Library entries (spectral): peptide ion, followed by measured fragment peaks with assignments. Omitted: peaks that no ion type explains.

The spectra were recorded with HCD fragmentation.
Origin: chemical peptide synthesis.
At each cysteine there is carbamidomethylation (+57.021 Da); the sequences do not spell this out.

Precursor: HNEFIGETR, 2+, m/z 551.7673
110.071/927 "imm(H)"
120.081/18 "imm(F)"
175.119/71 "y1+"
216.098/10 "internal NE-CO"
224.114/30 "a2+"
234.098/10 "b2-H2O+"
235.082/61 "b2-NH3+"
244.093/23 "internal NE"
252.109/583 "b2+"
259.140/26 "y2-NH3+"
276.166/471 "y2+"
363.141/112 "b3-H2O+"
381.152/133 "b3+"
390.199/10 "internal EFI"
391.161/26 "internal NEF"
405.209/16 "y3+"
445.205/22 "y4-NH3+"
462.230/205 "y4+"
483.234/19 "y8++"
500.228/19 "a4+"
511.196/15 "b4-NH3+"
528.219/94 "b4+"
542.763/303 "precursor-H2O++"
543.255/726 "precursor-NH3++"
575.315/172 "y5+"
613.312/28 "a5+"
641.305/107 "b5+"
698.324/25 "b6+"
722.383/317 "y6+"
799.370/19 "a7+"
809.364/16 "b7-H2O+"
827.368/231 "b7+"
833.413/29 "y7-H2O+"
851.426/632 "y7+"
928.415/12 "b8+"
948.449/59 "y8-NH3+"
965.469/999 "y8+"
Confidence in the match: confident